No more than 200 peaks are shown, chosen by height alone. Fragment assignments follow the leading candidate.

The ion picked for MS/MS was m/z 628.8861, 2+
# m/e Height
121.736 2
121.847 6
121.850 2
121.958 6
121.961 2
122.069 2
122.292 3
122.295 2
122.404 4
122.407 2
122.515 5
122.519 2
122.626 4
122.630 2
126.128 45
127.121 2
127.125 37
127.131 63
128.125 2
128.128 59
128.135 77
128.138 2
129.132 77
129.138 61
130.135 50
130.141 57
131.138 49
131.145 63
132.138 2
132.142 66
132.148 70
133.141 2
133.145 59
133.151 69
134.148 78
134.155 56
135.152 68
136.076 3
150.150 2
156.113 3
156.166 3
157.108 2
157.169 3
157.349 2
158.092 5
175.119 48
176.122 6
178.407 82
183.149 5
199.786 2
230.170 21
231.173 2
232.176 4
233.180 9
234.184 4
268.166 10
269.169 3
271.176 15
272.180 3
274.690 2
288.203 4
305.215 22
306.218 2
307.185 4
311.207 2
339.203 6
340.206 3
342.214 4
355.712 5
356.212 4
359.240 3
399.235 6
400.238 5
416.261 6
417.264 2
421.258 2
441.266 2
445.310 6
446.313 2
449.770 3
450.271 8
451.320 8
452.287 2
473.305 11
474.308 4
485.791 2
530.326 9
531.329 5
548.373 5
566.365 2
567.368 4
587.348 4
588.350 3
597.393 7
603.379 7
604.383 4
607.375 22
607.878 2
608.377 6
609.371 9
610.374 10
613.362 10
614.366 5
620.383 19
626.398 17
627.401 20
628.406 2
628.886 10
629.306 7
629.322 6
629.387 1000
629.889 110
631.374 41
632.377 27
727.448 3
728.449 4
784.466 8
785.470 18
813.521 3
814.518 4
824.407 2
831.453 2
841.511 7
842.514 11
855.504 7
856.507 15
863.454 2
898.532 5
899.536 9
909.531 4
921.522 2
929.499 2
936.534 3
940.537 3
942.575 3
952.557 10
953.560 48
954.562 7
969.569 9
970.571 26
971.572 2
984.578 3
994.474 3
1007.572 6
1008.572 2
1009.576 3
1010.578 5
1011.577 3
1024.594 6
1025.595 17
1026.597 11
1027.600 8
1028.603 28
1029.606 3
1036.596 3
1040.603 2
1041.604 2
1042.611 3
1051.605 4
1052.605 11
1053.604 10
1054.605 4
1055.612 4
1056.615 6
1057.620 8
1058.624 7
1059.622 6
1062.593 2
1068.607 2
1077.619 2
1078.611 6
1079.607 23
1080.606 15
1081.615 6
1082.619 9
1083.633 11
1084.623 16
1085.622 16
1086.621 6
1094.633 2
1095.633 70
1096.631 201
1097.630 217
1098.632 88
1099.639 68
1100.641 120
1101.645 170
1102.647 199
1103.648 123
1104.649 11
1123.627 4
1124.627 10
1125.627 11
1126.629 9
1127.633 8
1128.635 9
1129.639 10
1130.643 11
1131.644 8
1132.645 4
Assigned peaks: y1+ +R at 175.12; y2+ +L at 288.20; y3+ +A at 359.24; y4+ +G at 416.26; y6+ +PI at 626.40; y7+ +T at 727.45; y8+ +G at 784.47; y9+ +A at 855.50; b2+ +[TMTpro]-PA at 473.31; b3+ +G at 530.33; b4+ +T at 631.37; b6+ +PI at 841.51; b7+ +G at 898.53; b8+ +A at 969.57; y1-H2O+ at 157.11; y1-NH3+ at 158.09; y2-NH3+ at 271.18; y3-NH3+ at 342.21; y4-NH3+ at 399.24; y6-NH3+ at 609.37; y7-NH3++ at 355.71; b4-H2O+ at 613.36; a2+ at 445.31; a4+ at 603.38; a6+ at 813.52; precursor++ at 628.89; cleaved tag at 305.22; reporter ion at 126.13; reporter ion at 127.12; reporter ion at 127.13; reporter ion at 127.13; reporter ion at 128.13; reporter ion at 128.13; reporter ion at 128.14; reporter ion at 128.14; reporter ion at 129.13; reporter ion at 129.14; reporter ion at 130.14; reporter ion at 130.14; reporter ion at 131.14; reporter ion at 131.15; reporter ion at 132.14; reporter ion at 132.14; reporter ion at 132.15; reporter ion at 133.14; reporter ion at 133.15; reporter ion at 133.15; reporter ion at 134.15; reporter ion at 134.16; reporter ion at 135.15; y1+ isotope at 176.12; y2-NH3+ isotope at 272.18; cleaved tag isotope at 306.22; y4+ isotope at 417.26; a2+ isotope at 446.31; b2+ isotope at 474.31; b3+ isotope at 531.33; a4+ isotope at 604.38; b4-H2O+ isotope at 614.37; b4+ isotope at 632.38
Proposed peptides:
#1 [TMTpro]-PAGTPIGALR (0.90)
Molecular formula: C50[13C]7H98N14[15N]2O15; Theoretical neutral mass: 1255.7573 Da; Precursor error: +0.3 ppm; Bond coverage: 8 of 9; Protein match: Structural maintenance of chromosomes flexible hinge domain-containing protein 1 (SMCHD1, A6NHR9); Location: 710-719; Organism: Homo sapiens; Observed mass: 1255.758 Da; Residues whose order the peaks leave open: P5-I6

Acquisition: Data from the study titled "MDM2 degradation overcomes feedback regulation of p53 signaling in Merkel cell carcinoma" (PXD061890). The sample material stems from Homo sapiens. Digestion was done with trypsin. Instrument: Orbitrap Fusion Lumos, HCD.